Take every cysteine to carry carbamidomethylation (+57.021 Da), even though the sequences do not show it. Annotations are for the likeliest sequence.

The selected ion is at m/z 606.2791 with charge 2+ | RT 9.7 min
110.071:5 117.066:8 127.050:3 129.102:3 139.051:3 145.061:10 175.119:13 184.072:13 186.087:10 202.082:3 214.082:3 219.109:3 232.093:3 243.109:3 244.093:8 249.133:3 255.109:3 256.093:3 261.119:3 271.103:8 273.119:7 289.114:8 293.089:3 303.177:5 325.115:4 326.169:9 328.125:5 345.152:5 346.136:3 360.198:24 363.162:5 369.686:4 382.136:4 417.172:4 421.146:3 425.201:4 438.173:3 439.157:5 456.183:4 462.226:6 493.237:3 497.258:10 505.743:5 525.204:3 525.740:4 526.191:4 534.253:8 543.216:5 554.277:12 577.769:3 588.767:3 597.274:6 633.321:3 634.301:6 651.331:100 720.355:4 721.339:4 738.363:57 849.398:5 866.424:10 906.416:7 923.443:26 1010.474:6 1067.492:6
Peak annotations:
  175.119 y1
  303.177 y2
  360.198 y3
  497.258 y4
  554.277 y5
  651.331 y6
  326.169 y6++
  738.363 y7
  369.686 y7++
  866.424 y8
  923.443 y9
  462.226 y9++
  1010.474 y10
  505.743 y10++
  1067.492 y11
  534.253 y11++
  577.769 y12++
  145.061 b2
  202.082 b3
  289.114 b4
  346.136 b5
  634.301 y6-NH3
  720.355 y7-H2O
  721.339 y7-NH3
  849.398 y8-NH3
  425.201 y8-NH3++
  906.416 y9-NH3
  525.740 y11-NH3++
  127.050 b2-H2O
  184.072 b3-H2O
  271.103 b4-H2O
  328.125 b5-H2O
  456.183 b6-H2O
  543.216 b7-H2O
  117.066 a2
  261.119 a4
  597.274 precursor-H2O++
  186.087 internal-GQ
  214.082 internal-SGS-H2O
  232.093 internal-SGS
  255.109 internal-SGQ-H2O
  273.119 internal-SGQ
  110.071 imm. H
Assignment: GSGSGQSPGHGQR
Chance of being right: 99%
Elemental formula: C46H74N20O19 | Calculated mass: 1210.5439 Da | Mass error: -0.2 ppm | Share of listed intensity explained: 85% | Protein match: Hornerin (HRNR, Q86YZ3) | Stretches of unproven order: none

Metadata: Taxon: Homo sapiens. Experimental condition: clinical group: histologically normal; time: adult; material: ovary; extract: SDS-PAGE gel protein fractionation; method: gel fractionation, LTQ Orbitrap Elite; fraction: 06. Fragmentation method: HCD.